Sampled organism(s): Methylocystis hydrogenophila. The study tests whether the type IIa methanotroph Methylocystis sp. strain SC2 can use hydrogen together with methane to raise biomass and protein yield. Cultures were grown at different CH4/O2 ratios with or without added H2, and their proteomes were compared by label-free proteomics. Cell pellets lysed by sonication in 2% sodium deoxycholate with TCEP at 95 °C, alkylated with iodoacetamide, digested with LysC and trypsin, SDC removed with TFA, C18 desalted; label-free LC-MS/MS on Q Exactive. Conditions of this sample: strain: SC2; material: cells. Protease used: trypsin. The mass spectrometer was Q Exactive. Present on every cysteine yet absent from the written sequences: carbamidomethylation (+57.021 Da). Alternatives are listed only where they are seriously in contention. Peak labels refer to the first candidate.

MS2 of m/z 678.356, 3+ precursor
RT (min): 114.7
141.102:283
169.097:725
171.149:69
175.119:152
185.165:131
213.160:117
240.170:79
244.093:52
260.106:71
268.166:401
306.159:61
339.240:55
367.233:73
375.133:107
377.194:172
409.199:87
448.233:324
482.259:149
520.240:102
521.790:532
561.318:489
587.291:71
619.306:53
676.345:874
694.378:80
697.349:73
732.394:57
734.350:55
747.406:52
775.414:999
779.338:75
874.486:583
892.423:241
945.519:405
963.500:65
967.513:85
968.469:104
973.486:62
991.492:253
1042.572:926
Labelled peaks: 175.12 = y1 +R, 306.16 = y2 +M, 377.19 = y3 +A, 448.23 = y4 +A, 561.32 = y5 +L, 676.35 = y6 +D, 775.41 = y7 +V, 874.49 = y8 +V, 945.52 = y9 +A, 1042.57 = y10 +P, 521.79 = y10^2, 213.16 = b2 +VL, 587.29 = b5 +MQD, 734.35 = b6 +F, 892.42 = b8 +TG, 991.49 = b9 +V, 973.49 = b9-H2O, 185.17 = a2, 963.50 = a9, 141.10 = int. PA-CO, 169.10 = int. PA, 244.09 = int. QD, 260.11 = int. MQ, 268.17 = int. VPA, 367.23 = int. VPAV, 375.13 = int. MQD, 482.26 = int. PAVVD
Candidate: VLMQDFTGVPAVVDLAAMR
Confidence: confident
Alternatives: none in contention
Mods: none; Intensity explained: 90%; Bonds covered: 14 of 18; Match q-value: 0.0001; Neutral mass: 2032.046 Da